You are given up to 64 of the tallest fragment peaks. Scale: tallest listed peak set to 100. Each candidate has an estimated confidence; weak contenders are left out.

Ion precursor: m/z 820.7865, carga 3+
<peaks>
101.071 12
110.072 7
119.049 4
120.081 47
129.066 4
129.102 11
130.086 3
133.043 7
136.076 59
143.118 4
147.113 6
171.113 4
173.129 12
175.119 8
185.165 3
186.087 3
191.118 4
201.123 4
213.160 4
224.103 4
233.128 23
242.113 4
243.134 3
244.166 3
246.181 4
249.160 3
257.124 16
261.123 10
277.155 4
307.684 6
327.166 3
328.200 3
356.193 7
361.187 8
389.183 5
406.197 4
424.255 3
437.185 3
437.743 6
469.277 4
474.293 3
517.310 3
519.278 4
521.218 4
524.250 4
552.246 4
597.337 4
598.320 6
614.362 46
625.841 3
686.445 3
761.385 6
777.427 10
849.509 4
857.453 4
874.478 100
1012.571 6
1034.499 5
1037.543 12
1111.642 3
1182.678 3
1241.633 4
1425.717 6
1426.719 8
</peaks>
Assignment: VADAHLDKVESIAVYYLVLDVK
Match confidence: 90%
Lower-ranked matches: none found
Molecular formula: C114H182N26O34
Calculated monoisotopic mass: 2459.3312 Da
Bond coverage: 9 of 21
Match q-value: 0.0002
Observed mass: 2459.338 Da
Matched peaks:
110.072 immonium H
129.102 y1-18
130.086 y1-17
136.076 immonium Y
143.118 a2
147.113 y1
171.113 b2
246.181 y2
474.293 y4
686.445 y6
849.509 y7
1012.571 y8
1111.642 y9
1182.678 y10

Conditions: The enzyme used for digestion was trypsin. For these measurements the instrument was Q Exactive HF-X.